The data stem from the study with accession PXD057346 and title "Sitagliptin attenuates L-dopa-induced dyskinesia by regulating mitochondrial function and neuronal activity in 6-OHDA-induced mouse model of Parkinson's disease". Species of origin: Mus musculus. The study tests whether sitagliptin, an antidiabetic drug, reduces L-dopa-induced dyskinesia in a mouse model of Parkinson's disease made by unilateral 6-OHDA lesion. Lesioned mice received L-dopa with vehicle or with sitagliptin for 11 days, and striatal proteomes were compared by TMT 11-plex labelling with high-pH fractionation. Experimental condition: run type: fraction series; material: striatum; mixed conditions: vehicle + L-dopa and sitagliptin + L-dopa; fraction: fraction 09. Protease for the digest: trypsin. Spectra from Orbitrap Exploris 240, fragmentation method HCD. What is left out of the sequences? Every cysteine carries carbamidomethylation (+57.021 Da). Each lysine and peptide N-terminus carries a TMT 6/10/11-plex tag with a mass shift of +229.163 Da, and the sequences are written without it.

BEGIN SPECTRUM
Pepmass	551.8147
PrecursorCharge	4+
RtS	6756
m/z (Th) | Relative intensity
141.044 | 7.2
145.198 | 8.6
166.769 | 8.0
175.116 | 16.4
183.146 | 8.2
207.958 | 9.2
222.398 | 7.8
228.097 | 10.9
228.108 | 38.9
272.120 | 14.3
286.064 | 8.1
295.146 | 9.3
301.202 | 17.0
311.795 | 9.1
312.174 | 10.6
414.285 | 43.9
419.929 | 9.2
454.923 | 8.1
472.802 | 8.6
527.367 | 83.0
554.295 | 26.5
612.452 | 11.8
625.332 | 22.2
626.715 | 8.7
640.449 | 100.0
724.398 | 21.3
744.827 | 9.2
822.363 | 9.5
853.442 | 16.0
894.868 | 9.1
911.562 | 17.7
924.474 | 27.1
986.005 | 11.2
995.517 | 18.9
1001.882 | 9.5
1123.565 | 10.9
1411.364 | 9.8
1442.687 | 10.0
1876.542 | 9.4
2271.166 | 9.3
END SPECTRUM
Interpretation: ALLLVGDVAQAAEVAIEHR
How sure: near certain, 99%
Other candidates: -
Modified residues: only the fixed ones | Calculated monoisotopic mass: 2203.2528 Da | Share of listed intensity explained: 66% | Bond coverage: 14 of 18 | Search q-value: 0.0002 | Source protein: Vacuolar protein sorting-associated protein 16 homolog (Vps16, Q920Q4)
Peak annotations: y1 at 175.116, int. VGD at 272.120, y2-NH3 at 295.146, b1 at 301.202, y2 at 312.174, b2 at 414.285, b3 at 527.367, y4 at 554.295, a4 at 612.452, y5 at 625.332, b4 at 640.449, y6 at 724.398, y7 at 853.442, b7 at 911.562, y8 at 924.474, y9 at 995.517, y10 at 1123.565